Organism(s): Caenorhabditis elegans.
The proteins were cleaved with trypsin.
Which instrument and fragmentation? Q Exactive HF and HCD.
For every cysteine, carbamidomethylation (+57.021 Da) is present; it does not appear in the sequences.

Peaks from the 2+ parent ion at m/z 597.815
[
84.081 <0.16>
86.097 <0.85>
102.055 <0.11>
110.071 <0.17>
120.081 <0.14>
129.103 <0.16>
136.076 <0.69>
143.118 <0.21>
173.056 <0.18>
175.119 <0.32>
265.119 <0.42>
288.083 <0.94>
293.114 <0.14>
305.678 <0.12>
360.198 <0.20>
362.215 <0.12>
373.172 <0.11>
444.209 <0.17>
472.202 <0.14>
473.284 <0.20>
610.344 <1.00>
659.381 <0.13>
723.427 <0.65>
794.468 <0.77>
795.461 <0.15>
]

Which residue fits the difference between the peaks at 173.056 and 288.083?
Observed 115.027, residue mass 115.027, matched to aspartate (D).

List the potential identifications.
- N(+0.98)GDIALHLNAR, probability 0.98

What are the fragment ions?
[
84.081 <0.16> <?>
86.097 <0.85> <imm. L/I>
102.055 <0.11> <?>
110.071 <0.17> <imm. H>
120.081 <0.14> <?>
129.103 <0.16> <?>
136.076 <0.69> <?>
143.118 <0.21> <?>
173.056 <0.18> <b_2>
175.119 <0.32> <y_1>
265.119 <0.42> <?>
288.083 <0.94> <b_3>
293.114 <0.14> <?>
305.678 <0.12> <y_5^2+>
360.198 <0.20> <y_3>
362.215 <0.12> <y_6^2+>
373.172 <0.11> <?>
444.209 <0.17> <a_5>
472.202 <0.14> <b_5>
473.284 <0.20> <y_4>
610.344 <1.00> <y_5>
659.381 <0.13> <?>
723.427 <0.65> <y_6>
794.468 <0.77> <y_7>
795.461 <0.15> <?>
]

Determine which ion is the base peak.
m/z 610.344 is identified as y_5, representing the last 5 residues (HLNAR), charge 1+.